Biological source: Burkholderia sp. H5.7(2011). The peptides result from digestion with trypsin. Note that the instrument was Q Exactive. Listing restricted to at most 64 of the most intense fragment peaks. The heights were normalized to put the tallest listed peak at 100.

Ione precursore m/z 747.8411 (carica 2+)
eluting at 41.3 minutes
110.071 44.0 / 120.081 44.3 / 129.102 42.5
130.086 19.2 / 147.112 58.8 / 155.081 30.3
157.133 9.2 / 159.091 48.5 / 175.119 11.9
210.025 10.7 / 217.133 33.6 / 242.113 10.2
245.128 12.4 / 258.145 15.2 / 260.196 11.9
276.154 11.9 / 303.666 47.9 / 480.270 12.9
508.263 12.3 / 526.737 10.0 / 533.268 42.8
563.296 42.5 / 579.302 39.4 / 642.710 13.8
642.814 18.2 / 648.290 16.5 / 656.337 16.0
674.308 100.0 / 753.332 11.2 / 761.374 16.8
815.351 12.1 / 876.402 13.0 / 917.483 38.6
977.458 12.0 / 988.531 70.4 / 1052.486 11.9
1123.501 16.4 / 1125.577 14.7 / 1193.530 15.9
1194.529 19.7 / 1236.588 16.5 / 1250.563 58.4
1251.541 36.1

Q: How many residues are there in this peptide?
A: Length: 13 residues.

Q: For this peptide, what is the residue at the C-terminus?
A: It is lysine (K).

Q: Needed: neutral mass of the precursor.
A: 1493.668 Da, the result of (m/z minus 1.00728) times 2.

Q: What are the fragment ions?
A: 147.112 y1+ +K, 276.154 y2+ +E, 533.268 y4+ +WA, 648.290 y5+ +D, 761.374 y6+ +L, 876.402 y7+ +D, 977.458 y8+ +T, 1193.530 y10+ +SE, 1250.563 y11+ +G, 674.308 y12++ +P, 245.128 b2+ +FP, 129.102 y1-H2O+, 130.086 y1-NH3+, 258.145 y2-H2O+, 217.133 a2+, 155.081 internal PG, 242.113 internal PGS, 120.081 Imm-F, 159.091 Imm-W, 1194.529 y10+ 13C

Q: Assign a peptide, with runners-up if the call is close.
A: FPGSETDLDWAEK (99%)
Probably mixed in: ALWHAGATDEALLK/2 at m/z 748.40, with 260.196 y2+, 508.263 b4+, 579.302 b5+, 988.531 y10+, 1236.588 b12+